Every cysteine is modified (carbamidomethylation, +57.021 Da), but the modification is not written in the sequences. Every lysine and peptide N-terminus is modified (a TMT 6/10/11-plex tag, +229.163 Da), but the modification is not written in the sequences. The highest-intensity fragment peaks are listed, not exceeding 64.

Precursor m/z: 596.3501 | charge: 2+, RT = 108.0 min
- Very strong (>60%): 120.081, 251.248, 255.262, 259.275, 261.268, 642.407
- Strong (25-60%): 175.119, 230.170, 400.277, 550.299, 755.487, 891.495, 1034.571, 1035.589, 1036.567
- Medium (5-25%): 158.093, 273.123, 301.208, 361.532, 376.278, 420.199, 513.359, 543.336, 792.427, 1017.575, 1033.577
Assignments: y1 +R = 175.119, y4 +LFD = 550.299, y6 +LE = 792.427, y7 +V = 891.495, b1 +A = 301.208, b2 +V = 400.277, b3 +L = 513.359, b4 +E = 642.407, b5 +L = 755.487, b7 +FD = 1017.575, y1-17 = 158.093, y2-17 = 273.123, F immonium = 120.081, cleaved tag = 230.170
Candidate peptides: {"AVLELFDR": 0.99}
Modifications: only the fixed ones | Calculated monoisotopic mass: 1190.6862 Da | Precursor error: -0.5 ppm | Intensity explained: 47% | Bond coverage: 6 of 7 | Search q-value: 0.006 | Protein match: DDB1- and CUL4-associated factor 1 (Dcaf1, Q80TR8) | Location: 471-478 | Organism: Mus musculus

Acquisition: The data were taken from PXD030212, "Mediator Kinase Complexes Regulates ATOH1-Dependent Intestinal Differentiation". The analysed material came from Mus musculus. Experimental condition: material: small intestinal organoids. The enzyme used for digestion was trypsin. MS instrument: Orbitrap Exploris 480.